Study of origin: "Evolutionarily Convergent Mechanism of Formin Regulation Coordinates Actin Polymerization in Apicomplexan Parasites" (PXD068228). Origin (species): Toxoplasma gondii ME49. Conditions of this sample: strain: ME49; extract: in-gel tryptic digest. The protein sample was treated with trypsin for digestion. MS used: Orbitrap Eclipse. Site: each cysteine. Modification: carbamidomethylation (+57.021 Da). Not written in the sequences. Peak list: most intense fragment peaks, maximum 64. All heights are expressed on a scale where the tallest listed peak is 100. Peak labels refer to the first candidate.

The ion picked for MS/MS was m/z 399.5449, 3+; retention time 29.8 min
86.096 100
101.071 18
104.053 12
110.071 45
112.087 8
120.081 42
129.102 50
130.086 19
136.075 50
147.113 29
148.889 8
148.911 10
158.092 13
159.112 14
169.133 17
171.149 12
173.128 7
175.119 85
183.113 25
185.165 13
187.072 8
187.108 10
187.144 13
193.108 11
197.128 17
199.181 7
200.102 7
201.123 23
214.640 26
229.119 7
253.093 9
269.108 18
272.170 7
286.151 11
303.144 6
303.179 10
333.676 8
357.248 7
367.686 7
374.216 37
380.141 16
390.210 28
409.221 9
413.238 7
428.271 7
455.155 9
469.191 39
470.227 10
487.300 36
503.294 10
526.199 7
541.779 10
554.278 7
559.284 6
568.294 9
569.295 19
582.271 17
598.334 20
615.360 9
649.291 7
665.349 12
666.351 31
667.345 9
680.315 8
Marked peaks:
175.119 y1
303.179 y2
374.216 y3
487.300 y4
615.360 y5
269.108 b2
469.191 b4
582.271 b5
158.092 y1-NH3
286.151 y2-NH3
598.334 y5-NH3
380.141 b3-H2O
554.278 a5
200.102 internal AQ
86.096 L/I immonium
101.071 Q immonium
104.053 M immonium
110.071 H immonium
112.087 R-NH3 immonium
Putative IDs:
- HMEALQIAQR	0.99
Molecular formula: C50H85N17O15S
Theoretical neutral mass: 1195.6132 Da
Intensity explained: 44%
Backbone bonds with an ion: 7 of 9
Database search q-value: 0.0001
Measured neutral mass: 1195.613 Da
Residues whose order the peaks leave open: H1-M2, E3-A4